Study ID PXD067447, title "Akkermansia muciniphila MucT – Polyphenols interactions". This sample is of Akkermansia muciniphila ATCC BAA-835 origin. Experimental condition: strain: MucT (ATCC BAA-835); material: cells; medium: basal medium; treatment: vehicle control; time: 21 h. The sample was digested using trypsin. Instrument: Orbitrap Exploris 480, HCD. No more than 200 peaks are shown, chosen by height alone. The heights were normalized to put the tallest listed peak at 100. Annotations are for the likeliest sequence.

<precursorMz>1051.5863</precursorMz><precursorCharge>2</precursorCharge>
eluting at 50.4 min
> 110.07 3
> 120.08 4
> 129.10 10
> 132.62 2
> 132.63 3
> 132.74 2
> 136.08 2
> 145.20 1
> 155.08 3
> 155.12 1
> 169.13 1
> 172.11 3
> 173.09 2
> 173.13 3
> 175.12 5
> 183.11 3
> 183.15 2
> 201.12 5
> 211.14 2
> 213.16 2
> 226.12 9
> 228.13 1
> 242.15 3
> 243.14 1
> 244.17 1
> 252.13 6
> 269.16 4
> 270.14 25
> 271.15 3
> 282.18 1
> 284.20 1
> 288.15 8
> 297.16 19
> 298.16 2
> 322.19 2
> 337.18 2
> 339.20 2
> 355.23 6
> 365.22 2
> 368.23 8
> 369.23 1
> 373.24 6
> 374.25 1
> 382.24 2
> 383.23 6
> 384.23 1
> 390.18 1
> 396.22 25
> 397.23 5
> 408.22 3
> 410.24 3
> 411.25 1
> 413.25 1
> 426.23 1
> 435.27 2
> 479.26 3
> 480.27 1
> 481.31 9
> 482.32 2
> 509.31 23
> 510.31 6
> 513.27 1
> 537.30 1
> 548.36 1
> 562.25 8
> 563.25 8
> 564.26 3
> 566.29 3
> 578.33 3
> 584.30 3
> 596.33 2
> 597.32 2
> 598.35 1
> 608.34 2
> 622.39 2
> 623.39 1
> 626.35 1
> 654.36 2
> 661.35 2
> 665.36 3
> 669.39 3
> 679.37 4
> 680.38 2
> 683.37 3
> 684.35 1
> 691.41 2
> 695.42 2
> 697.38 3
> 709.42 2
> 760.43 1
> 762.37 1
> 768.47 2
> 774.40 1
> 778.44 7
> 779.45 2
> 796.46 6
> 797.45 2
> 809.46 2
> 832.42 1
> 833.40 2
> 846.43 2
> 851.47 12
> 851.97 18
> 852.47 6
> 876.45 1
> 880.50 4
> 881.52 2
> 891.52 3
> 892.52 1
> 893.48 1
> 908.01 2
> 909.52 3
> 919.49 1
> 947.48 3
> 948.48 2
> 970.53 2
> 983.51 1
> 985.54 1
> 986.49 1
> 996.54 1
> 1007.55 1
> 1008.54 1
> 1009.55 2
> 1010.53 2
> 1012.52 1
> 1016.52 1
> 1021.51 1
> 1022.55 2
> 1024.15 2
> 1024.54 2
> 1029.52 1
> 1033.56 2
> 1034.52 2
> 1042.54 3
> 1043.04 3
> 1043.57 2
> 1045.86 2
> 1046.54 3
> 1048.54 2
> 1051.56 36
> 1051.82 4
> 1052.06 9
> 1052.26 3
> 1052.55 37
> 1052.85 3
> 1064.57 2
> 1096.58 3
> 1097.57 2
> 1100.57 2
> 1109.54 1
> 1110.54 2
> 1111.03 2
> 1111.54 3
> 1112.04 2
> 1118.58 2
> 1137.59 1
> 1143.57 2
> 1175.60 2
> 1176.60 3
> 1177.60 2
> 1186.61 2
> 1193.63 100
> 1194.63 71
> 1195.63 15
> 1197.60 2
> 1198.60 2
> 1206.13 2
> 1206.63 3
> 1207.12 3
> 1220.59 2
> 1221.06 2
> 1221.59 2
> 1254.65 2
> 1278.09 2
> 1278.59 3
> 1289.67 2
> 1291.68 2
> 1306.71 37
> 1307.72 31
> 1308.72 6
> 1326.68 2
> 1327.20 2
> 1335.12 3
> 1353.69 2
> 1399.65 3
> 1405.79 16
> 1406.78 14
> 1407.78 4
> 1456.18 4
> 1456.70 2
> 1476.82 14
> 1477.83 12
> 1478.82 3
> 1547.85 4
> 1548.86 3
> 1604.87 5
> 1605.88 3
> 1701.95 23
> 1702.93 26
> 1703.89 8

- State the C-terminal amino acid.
  Arginine (R).

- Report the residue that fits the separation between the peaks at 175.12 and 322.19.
  The match is phenylalanine (F): gap 147.07, residue mass 147.07.

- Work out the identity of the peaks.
    120.08 imm. F
  155.08 int. PG
  173.13 a2
  175.12 y1
  183.11 b2-18
  183.15 int. LP-28
  201.12 b2
  211.14 int. LP
  213.16 int. VL
  226.12 int. PGA
  242.15 int. AAV
  270.14 b3-18
  271.15 b3-18 isotope
  284.20 int. AVL
  288.15 b3
  297.16 int. PGAA
  298.16 int. PGAA isotope
  322.19 y2
  339.20 int. LPGA
  355.23 int. AAVL
  383.23 b4-18
  396.22 int. PGAAV
  397.23 int. PGAAV isotope
  435.27 y3
  509.31 int. PGAAVL
  510.31 int. PGAAVL isotope
  537.30 b6-18
  548.36 y4
  597.32 y10^2+
  608.34 b7-18
  626.35 b7
  669.39 a8
  679.37 b8-18
  680.38 b8-18 isotope
  695.42 y5
  697.38 b8
  778.44 b9-18
  779.45 b9-18 isotope
  796.46 b9
  809.46 y6
  851.47 y16^2+
  851.97 y16^2+ isotope
  852.47 y16^2+ 2nd isotope
  880.50 y7
  891.52 b10-18
  892.52 b10-18 isotope
  908.01 y17^2+
  909.52 b10
  1009.55 y8
  1096.58 y9
  1175.60 y10-18
  1176.60 y10-17
  1177.60 y10-17 isotope
  1193.63 y10
  1194.63 y10 isotope
  1195.63 y10 2nd isotope
  1289.67 y11-17
  1306.71 y11
  1307.72 y11 isotope
  1308.72 y11 2nd isotope
  1405.79 y12
  1476.82 y13
  1477.83 y13 isotope
  1478.82 y13 2nd isotope
  1547.85 y14
  1548.86 y14 isotope
  1604.87 y15
  1605.88 y15 isotope
  1701.95 y16

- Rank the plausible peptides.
  LSSLPGAAVLPSEANFLLFR
Confidence: high, 99%

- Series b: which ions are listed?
  b2, b3, b7, b8, b9 and b10.